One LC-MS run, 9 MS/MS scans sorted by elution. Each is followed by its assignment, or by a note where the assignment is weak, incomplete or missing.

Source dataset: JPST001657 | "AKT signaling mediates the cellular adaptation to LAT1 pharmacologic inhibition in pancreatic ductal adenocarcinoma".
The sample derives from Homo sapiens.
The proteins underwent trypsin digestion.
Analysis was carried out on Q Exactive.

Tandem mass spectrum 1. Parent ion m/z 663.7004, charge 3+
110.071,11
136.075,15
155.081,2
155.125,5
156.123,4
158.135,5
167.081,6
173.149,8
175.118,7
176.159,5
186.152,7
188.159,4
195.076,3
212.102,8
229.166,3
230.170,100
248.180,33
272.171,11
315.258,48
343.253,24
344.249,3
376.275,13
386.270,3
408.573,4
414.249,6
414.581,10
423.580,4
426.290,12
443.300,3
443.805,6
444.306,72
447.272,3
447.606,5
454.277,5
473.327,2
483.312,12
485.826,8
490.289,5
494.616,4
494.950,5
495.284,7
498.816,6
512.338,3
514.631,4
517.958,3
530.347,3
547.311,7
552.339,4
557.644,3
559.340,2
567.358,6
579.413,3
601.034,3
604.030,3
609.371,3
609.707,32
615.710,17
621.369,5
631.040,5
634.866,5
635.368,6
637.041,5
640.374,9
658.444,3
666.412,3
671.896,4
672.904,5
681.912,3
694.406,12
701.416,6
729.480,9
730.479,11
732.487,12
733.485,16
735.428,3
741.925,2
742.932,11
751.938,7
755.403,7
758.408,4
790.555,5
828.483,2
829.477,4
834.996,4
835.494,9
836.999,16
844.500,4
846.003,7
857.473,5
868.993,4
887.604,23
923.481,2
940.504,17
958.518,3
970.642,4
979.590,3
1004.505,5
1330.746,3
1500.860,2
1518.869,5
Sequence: (tmt)-IM(ox)GPNYT(ph)PGK(tmt)K(tmt)
P(correct): 0.99
Competing matches: none in contention
Peak annotations:
  376.275 y_1 +K(tmt)
  790.555 y_3 +GK(tmt)
  887.604 y_4 +P
  444.306 y_4++
  343.253 b_1 +(tmt)-I
  490.289 b_2 +M(ox)
  547.311 b_3 +G
  758.408 b_5 +PN
  970.642 y_5-H3PO4
  485.826 y_5-H3PO4++
  567.358 y_6-H3PO4++
  672.904 y_8-H3PO4++
  701.416 y_9-H3PO4++
  426.290 b_2-CH4SO
  483.312 b_3-CH4SO
  694.406 b_5-CH4SO
  857.473 b_6-CH4SO
  1004.505 b_7-H3PO4
  315.258 a_1
  631.040 prec-H3PO4+++
  512.338 internal PGK(tmt)
  136.075 imm Y
  230.170 tag ion

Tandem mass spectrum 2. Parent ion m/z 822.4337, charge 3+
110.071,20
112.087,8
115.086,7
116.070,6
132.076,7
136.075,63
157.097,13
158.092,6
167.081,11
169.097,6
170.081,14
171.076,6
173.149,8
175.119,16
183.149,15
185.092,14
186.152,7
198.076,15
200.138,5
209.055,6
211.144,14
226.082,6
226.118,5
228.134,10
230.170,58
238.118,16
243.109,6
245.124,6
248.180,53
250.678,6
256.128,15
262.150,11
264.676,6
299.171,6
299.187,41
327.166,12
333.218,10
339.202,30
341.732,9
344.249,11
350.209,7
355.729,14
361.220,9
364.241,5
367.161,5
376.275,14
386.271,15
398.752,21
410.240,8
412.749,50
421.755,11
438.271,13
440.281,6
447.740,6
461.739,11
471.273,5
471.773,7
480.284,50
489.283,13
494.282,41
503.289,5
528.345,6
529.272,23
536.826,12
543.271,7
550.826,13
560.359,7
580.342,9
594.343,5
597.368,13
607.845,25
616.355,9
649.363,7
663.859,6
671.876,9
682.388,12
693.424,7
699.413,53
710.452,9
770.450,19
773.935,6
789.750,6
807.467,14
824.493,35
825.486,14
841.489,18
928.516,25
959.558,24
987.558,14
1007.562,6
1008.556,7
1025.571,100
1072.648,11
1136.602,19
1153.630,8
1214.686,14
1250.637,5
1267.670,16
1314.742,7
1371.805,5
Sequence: (tmt)-RAAS(ph)LNYLNQPSAAPLQVSR
P(correct): 0.99
Competing matches: none in contention
Peak annotations:
  175.119 y_1 +R
  262.150 y_2 +S
  361.220 y_3 +V
  699.413 y_6 +PLQ
  350.209 y_6++
  770.450 y_7 +A
  841.489 y_8 +A
  928.516 y_9 +S
  1025.571 y_10 +P
  1153.630 y_11 +Q
  1267.670 y_12 +N
  386.271 b_1 +(tmt)-R
  528.345 b_3 +AA
  264.676 b_3++
  461.739 b_6++ +S(ph)LN
  543.271 b_7++ +Y
  158.092 y_1-NH3
  245.124 y_2-NH3
  682.388 y_6-NH3
  1007.562 y_10-H2O
  1136.602 y_11-NH3
  1250.637 y_12-NH3
  440.281 b_2-NH3
  597.368 b_4-H3PO4
  299.187 b_4-H3PO4++
  710.452 b_5-H3PO4
  355.729 b_5-H3PO4++
  824.493 b_6-H3PO4
  412.749 b_6-H3PO4++
  987.558 b_7-H3PO4
  494.282 b_7-H3PO4++
  550.826 b_8-H3PO4++
  1214.686 b_9-H3PO4
  607.845 b_9-H3PO4++
  671.876 b_10-H3PO4++
  157.097 internal PS-CO
  167.081 internal PS-H2O
  169.097 internal AP
  183.149 internal PL-CO
  185.092 internal PS
  200.138 internal LN-CO
  211.144 internal PL
  226.118 internal QP
  228.134 internal LN
  238.118 internal PSA-H2O
  243.109 internal NQ
  256.128 internal PSA
  327.166 internal PSAA
  339.202 internal PLQ
  410.240 internal APLQ
  438.271 internal PLQV
  112.087 imm R-NH3
  136.075 imm Y
  230.170 tag ion

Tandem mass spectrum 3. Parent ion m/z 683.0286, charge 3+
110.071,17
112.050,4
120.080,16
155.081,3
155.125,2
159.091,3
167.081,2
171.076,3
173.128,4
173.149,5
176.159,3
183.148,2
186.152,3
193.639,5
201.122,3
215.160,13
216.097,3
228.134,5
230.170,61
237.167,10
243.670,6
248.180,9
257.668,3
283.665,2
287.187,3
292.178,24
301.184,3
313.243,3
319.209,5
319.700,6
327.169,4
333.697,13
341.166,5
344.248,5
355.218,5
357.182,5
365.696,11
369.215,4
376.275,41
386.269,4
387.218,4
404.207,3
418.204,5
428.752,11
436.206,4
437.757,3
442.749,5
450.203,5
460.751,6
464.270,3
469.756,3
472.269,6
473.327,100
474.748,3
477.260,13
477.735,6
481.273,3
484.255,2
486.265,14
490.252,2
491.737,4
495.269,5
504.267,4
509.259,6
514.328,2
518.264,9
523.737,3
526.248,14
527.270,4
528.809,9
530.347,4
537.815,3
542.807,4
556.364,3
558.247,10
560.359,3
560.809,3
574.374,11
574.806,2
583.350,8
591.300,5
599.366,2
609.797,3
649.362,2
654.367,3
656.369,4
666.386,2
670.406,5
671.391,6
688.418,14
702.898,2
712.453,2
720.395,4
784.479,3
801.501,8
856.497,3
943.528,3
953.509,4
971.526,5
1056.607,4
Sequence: (tmt)-RQS(ph)M(ox)AFSILNTPK(tmt)
P(correct): 0.99
Competing matches: none in contention
Peak annotations:
  376.275 y_1 +K(tmt)
  473.327 y_2 +P
  237.167 y_2++
  574.374 y_3 +T
  688.418 y_4 +N
  801.501 y_5 +L
  386.269 b_1 +(tmt)-R
  193.639 b_1++
  514.328 b_2 +Q
  257.668 b_2++
  341.166 b_3++ +S(ph)
  450.203 b_5++ +M(ox)A
  523.737 b_6++ +F
  556.364 y_3-H2O
  670.406 y_4-H2O
  671.391 y_4-NH3
  784.479 y_5-NH3
  583.350 b_3-H3PO4
  292.178 b_3-H3PO4++
  365.696 b_4-H3PO4++
  474.748 b_6-H3PO4++
  518.264 b_7-H3PO4++
  558.247 b_7-H2O++
  574.806 b_8-H3PO4++
  173.128 internal SI-CO
  201.122 internal SI
  216.097 internal NT
  228.134 internal LN
  120.080 imm F
  230.170 tag ion

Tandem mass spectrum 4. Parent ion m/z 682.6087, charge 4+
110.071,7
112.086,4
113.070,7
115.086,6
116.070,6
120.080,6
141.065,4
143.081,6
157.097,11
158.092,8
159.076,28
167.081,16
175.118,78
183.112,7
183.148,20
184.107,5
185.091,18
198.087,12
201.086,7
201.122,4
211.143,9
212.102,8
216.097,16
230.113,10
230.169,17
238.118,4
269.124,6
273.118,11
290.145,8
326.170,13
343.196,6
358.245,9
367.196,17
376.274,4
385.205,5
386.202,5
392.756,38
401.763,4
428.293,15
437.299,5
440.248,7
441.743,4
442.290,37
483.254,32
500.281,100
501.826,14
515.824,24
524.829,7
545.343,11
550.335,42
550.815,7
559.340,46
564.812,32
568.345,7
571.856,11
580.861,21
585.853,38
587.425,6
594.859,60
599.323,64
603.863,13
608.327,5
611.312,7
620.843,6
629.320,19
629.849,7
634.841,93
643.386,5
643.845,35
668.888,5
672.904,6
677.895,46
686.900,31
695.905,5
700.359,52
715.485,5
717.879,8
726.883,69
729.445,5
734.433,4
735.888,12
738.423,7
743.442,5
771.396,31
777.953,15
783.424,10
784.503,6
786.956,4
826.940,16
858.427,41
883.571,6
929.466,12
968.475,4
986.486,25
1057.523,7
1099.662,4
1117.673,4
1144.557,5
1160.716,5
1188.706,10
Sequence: (tmt)-K(tmt)QS(ph)VFSAPSLSAGASAAEPLDR
P(correct): 0.99
Competing matches: none in contention
Peak annotations:
  175.118 y_1 +R
  290.145 y_2 +D
  500.281 y_4 +PL
  629.320 y_5 +E
  700.359 y_6 +A
  771.396 y_7 +A
  386.202 y_7++
  858.427 y_8 +S
  929.466 y_9 +A
  986.486 y_10 +G
  1057.523 y_11 +A
  1144.557 y_12 +S
  587.425 b_1 +(tmt)-K(tmt)
  715.485 b_2 +Q
  358.245 b_2++
  441.743 b_3++ +S(ph)
  564.812 b_5++ +VF
  608.327 b_6++ +S
  643.845 b_7++ +A
  735.888 b_9++ +PS
  158.092 y_1-NH3
  273.118 y_2-NH3
  483.254 y_4-NH3
  611.312 y_5-H2O
  968.475 y_10-H2O
  784.503 b_3-H3PO4
  392.756 b_3-H3PO4++
  883.571 b_4-H3PO4
  442.290 b_4-H3PO4++
  515.824 b_5-H3PO4++
  1117.673 b_6-H3PO4
  559.340 b_6-H3PO4++
  599.323 b_6-H2O++
  1188.706 b_7-H3PO4
  594.859 b_7-H3PO4++
  634.841 b_7-H2O++
  643.386 b_8-H3PO4++
  686.900 b_9-H3PO4++
  726.883 b_9-H2O++
  743.442 b_10-H3PO4++
  783.424 b_10-H2O++
  786.956 b_11-H3PO4++
  826.940 b_11-H2O++
  115.086 internal AA-CO
  141.065 internal SA-H2O
  143.081 internal AA
  157.097 internal PS-CO
  159.076 internal SA
  167.081 internal PS-H2O
  183.112 internal SL-H2O
  183.148 internal PL-CO
  185.091 internal PS
  198.087 internal SAG-H2O
  201.086 internal AE
  201.122 internal SL
  211.143 internal PL
  212.102 internal ASA-H2O
  216.097 internal SAG
  230.113 internal ASA
  326.170 internal PLD
  385.205 internal PSLS
  112.086 imm R-NH3
  120.080 imm F
  230.169 tag ion

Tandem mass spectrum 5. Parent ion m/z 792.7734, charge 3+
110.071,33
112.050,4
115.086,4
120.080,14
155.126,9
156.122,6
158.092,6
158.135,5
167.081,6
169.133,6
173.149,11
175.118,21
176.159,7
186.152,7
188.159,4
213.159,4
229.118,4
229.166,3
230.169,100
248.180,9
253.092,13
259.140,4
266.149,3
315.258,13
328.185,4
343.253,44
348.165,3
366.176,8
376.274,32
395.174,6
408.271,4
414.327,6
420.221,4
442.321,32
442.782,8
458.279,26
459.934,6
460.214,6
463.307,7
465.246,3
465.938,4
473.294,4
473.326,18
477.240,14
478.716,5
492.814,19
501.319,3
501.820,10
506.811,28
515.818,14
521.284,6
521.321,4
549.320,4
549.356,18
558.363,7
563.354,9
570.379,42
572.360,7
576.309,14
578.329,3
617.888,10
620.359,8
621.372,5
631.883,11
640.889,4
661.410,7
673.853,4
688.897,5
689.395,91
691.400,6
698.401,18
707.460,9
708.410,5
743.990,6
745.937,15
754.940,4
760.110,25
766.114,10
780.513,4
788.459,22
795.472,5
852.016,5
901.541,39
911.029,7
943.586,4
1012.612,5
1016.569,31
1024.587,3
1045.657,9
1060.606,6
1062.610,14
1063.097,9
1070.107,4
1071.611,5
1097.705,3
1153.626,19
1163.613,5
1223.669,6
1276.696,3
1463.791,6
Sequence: (tmt)-LDK(tmt)S(ph)QIHDIVLVGGSTR
P(correct): 0.99
Competing matches: none in contention
Peak annotations:
  175.118 y_1 +R
  420.221 y_4 +GST
  477.240 y_5 +G
  576.309 y_6 +V
  689.395 y_7 +L
  788.459 y_8 +V
  901.541 y_9 +I
  1016.569 y_10 +D
  1153.626 y_11 +H
  343.253 b_1 +(tmt)-L
  458.279 b_2 +D
  408.271 b_3++ +K(tmt)
  1223.669 b_6 +S(ph)QI
  158.092 y_1-NH3
  259.140 y_2-NH3
  460.214 y_5-NH3
  1463.791 y_14-H3PO4
  911.029 y_15-H3PO4++
  442.782 b_4-H3PO4++
  1012.612 b_5-H3PO4
  506.811 b_5-H3PO4++
  563.354 b_6-H3PO4++
  631.883 b_7-H3PO4++
  745.937 b_9-H3PO4++
  795.472 b_10-H3PO4++
  852.016 b_11-H3PO4++
  315.258 a_1
  760.110 prec-H3PO4+++
  213.159 internal IV
  229.118 internal DI
  253.092 internal HD
  328.185 internal DIV
  366.176 internal IHD
  465.246 internal HDIV
  110.071 imm H
  230.169 tag ion

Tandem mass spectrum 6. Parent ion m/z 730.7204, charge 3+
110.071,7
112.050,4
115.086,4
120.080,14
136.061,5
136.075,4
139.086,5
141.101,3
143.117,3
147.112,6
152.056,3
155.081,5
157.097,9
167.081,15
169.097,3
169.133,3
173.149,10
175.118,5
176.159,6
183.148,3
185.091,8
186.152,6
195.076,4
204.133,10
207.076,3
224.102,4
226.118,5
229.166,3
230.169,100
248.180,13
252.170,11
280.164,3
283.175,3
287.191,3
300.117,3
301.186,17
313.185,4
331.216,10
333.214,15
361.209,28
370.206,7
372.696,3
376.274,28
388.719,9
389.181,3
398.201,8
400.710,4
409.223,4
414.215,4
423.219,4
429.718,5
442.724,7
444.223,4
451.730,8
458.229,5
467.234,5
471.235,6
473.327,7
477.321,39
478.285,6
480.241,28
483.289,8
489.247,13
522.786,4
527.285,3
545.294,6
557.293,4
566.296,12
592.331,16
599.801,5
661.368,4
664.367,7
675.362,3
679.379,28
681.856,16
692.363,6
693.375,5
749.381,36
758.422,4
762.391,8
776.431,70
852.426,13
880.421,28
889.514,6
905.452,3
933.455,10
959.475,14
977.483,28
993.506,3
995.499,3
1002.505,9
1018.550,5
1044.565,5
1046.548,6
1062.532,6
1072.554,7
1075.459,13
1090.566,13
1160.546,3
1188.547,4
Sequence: (tmt)-TFNTS(ph)TGGLLLPSDTK(tmt)
P(correct): 0.65
Competing matches: (tmt)-TFNTST(ph)GGLLLPSDTK(tmt) (0.30)
Peak annotations for the leading candidate:
  376.274 y_1 +K(tmt)
  477.321 y_2 +T
  679.379 y_4 +SD
  776.431 y_5 +P
  388.719 y_5++
  889.514 y_6 +L
  749.381 y_12++
  331.216 b_1 +(tmt)-T
  478.285 b_2 +F
  592.331 b_3 +N
  693.375 b_4 +T
  1075.459 b_8
  1188.547 b_9 +L
  661.368 y_4-H2O
  758.422 y_5-H2O
  675.362 b_4-H2O
  762.391 b_5-H3PO4
  977.483 b_8-H3PO4
  1090.566 b_9-H3PO4
  1160.546 a_9
  300.117 internal PSD
  120.080 imm F
  230.169 tag ion

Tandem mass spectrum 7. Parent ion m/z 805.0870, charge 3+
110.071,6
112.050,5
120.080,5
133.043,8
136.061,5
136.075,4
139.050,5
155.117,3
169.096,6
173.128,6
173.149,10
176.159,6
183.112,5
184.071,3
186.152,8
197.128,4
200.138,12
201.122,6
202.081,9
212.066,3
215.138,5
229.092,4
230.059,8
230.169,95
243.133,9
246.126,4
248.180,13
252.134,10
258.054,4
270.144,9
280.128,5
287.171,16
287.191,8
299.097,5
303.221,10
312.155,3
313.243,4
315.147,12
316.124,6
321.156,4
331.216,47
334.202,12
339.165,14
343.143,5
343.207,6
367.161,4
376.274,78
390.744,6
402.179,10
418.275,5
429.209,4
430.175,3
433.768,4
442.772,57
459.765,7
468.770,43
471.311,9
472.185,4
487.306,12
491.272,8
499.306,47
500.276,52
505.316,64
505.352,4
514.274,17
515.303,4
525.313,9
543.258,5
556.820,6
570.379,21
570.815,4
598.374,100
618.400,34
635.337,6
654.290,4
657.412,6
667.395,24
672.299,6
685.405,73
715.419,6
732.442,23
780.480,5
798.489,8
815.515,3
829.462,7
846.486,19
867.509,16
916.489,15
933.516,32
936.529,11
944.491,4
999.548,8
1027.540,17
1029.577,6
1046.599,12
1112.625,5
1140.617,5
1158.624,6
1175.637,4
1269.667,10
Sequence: (tmt)-TPAVSIS(ph)C(cam)LELSNNLEK(tmt)
P(correct): 0.99
Competing matches: none in contention
Peak annotations:
  376.274 y_1 +K(tmt)
  505.316 y_2 +E
  618.400 y_3 +L
  732.442 y_4 +N
  846.486 y_5 +N
  933.516 y_6 +S
  1046.599 y_7 +L
  1175.637 y_8 +E
  331.216 b_1 +(tmt)-T
  499.306 b_3 +PA
  598.374 b_4 +V
  685.405 b_5 +S
  798.489 b_6 +I
  487.306 y_2-H2O
  715.419 y_4-NH3
  829.462 y_5-NH3
  916.489 y_6-NH3
  1029.577 y_7-NH3
  1158.624 y_8-NH3
  667.395 b_5-H2O
  780.480 b_6-H2O
  867.509 b_7-H3PO4
  1027.540 b_8-H3PO4
  1140.617 b_9-H3PO4
  1269.667 b_10-H3PO4
  303.221 a_1
  471.311 a_3
  570.379 a_4
  657.412 a_5
  169.096 internal PA
  173.128 internal SI-CO
  183.112 internal SI-H2O
  184.071 internal SN-H2O
  201.122 internal SI
  202.081 internal SN
  215.138 internal LE-CO
  229.092 internal NN
  243.133 internal LE
  316.124 internal SNN
  429.209 internal LSNN
  133.043 imm C(cam)
  230.169 tag ion

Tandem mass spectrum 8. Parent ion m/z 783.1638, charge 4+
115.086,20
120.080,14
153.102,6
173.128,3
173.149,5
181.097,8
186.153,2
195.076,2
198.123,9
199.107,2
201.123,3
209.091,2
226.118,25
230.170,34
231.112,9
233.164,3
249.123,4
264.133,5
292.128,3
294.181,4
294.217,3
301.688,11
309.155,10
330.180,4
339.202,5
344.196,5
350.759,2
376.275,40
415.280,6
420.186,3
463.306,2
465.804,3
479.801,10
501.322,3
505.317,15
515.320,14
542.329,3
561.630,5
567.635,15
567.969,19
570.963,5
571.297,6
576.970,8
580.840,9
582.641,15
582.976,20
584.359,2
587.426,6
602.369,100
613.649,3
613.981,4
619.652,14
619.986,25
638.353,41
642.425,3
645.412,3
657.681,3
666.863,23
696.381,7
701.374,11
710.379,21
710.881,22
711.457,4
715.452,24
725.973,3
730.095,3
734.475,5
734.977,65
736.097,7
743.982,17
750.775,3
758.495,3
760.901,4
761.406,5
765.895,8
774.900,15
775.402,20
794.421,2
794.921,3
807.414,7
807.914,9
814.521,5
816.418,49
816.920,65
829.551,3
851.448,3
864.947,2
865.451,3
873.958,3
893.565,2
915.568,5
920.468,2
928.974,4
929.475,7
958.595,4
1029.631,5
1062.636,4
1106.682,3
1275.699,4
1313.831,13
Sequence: (tmt)-K(tmt)IEEAMDGSET(ph)PQLFTVLPEK(tmt)
P(correct): 0.90
Competing matches: (tmt)-K(tmt)IEEAMDGS(ph)ETPQLFTVLPEK(tmt) (0.10)
Peak annotations for the leading candidate:
  376.275 y_1 +K(tmt)
  505.317 y_2 +E
  602.369 y_3 +P
  301.688 y_3++
  715.452 y_4 +L
  814.521 y_5 +V
  915.568 y_6 +T
  1062.636 y_7 +F
  587.426 b_1 +(tmt)-K(tmt)
  294.217 b_1++
  350.759 b_2++ +I
  829.551 b_3 +E
  415.280 b_3++
  958.595 b_4 +E
  479.801 b_4++
  1029.631 b_5 +A
  515.320 b_5++
  580.840 b_6++ +M
  1275.699 b_7 +D
  638.353 b_7++
  666.863 b_8++ +G
  710.379 b_9++ +S
  774.900 b_10++ +E
  584.359 y_3-H2O
  701.374 b_9-H2O++
  765.895 b_10-H2O++
  816.418 b_11-H3PO4++
  864.947 b_12-H3PO4++
  928.974 b_13-H3PO4++
  173.128 internal TV-CO
  198.123 internal PQ-CO
  201.123 internal TV
  226.118 internal PQ
  231.112 internal FT-H2O
  249.123 internal FT
  339.202 internal PQL
  120.080 imm F
  230.170 tag ion
  710.881 b_9++ isotope
  775.402 b_10++ isotope
  816.920 b_11-H3PO4++ isotope
  865.451 b_12-H3PO4++ isotope
  929.475 b_13-H3PO4++ isotope

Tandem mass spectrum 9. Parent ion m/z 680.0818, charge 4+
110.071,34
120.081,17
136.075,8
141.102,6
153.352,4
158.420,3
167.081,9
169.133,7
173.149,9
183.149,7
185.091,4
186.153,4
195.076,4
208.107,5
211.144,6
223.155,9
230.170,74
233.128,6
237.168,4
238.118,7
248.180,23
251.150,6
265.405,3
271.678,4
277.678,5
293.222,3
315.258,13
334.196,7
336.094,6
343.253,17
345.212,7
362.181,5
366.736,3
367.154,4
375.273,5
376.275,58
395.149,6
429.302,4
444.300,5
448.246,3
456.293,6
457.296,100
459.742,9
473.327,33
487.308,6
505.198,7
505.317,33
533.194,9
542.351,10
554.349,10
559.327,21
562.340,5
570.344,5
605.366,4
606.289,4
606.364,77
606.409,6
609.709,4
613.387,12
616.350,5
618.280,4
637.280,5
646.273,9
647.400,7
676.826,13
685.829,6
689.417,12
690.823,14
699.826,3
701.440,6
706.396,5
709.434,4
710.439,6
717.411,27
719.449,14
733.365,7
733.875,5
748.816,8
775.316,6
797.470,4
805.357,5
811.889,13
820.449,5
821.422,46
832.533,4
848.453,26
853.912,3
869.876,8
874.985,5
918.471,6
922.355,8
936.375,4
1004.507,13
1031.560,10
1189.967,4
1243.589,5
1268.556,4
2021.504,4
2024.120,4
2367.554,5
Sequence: (tmt)-INPYMSS(ph)PC(cam)HIEM(ox)ILTEK(tmt)
P(correct): 0.85
Competing matches: (tmt)-INPYMS(ph)SPC(cam)HIEM(ox)ILTEK(tmt) (0.15)
Peak annotations for the leading candidate:
  376.275 y_1 +K(tmt)
  505.317 y_2 +E
  606.364 y_3 +T
  719.449 y_4 +L
  832.533 y_5 +I
  343.253 b_1 +(tmt)-I
  457.296 b_2 +N
  554.349 b_3 +P
  717.411 b_4 +Y
  848.453 b_5 +M
  748.816 b_10++
  805.357 b_11++ +I
  869.876 b_12++ +E
  487.308 y_2-H2O
  701.440 y_4-H2O
  1004.507 b_7-H3PO4
  699.826 b_10-H3PO4++
  315.258 a_1
  429.302 a_2
  689.417 a_4
  223.155 internal HI-CO
  251.150 internal HI
  395.149 internal PC(cam)H
  110.071 imm H
  136.075 imm Y
  230.170 tag ion